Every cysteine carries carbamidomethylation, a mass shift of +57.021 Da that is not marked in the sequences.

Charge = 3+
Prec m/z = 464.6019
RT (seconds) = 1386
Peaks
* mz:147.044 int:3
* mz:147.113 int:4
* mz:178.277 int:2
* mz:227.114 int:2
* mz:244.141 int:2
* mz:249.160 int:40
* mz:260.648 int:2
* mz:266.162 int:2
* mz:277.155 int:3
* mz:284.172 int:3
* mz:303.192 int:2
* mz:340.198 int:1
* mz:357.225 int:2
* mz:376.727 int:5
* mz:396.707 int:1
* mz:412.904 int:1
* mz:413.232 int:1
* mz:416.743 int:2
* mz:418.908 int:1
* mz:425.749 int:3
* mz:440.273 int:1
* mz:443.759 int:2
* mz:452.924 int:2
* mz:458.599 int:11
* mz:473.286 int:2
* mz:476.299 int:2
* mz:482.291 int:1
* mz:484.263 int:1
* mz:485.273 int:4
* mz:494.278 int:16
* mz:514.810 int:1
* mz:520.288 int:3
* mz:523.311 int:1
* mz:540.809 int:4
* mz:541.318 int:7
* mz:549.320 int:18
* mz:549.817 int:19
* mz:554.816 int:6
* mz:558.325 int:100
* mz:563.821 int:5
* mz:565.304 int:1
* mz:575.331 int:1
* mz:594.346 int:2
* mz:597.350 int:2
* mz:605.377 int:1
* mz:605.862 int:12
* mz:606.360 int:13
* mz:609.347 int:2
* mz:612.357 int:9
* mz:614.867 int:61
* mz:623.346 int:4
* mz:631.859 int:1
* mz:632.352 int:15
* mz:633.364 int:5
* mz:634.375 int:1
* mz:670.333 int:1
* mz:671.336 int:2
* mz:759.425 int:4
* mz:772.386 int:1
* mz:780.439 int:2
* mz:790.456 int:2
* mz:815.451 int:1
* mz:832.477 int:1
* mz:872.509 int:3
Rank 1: YISRLFATRHK
Certainty: confident
Modified residues: none; Formula: C64H102N20O15; Matched intensity: 76%; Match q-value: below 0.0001; Taxon: Homo sapiens; Order taken from the database: none
Matched peaks: 147.113 is y1, 244.141 is internal-SR, 249.160 is a2, 260.648 is b4(2+), 266.162 is y2-18, 277.155 is b2, 284.172 is y2, 357.225 is internal-ISR, 440.273 is y3, 458.599 is precursor-18(3+), 514.810 is y8(2+), 520.288 is b4, 523.311 is y4-18, 541.318 is y4, 549.320 is y9-18(2+), 549.817 is y9-17(2+), 554.816 is b9(2+), 558.325 is y9(2+), 594.346 is y5-18, 605.862 is y10-18(2+), 606.360 is y10-17(2+), 612.357 is y5, 614.867 is y10(2+), 623.346 is b10(2+), 759.425 is y6, 780.439 is b6, 872.509 is y7

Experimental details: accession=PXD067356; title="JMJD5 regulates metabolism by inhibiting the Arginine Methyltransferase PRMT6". Species in the dataset: Homo sapiens and Mus musculus. Recorded for this sample: genotype: JMJD5 wild type. The proteins had been digested by trypsin. Mass spectrometer: Orbitrap Fusion Lumos. Fragmentation method: HCD.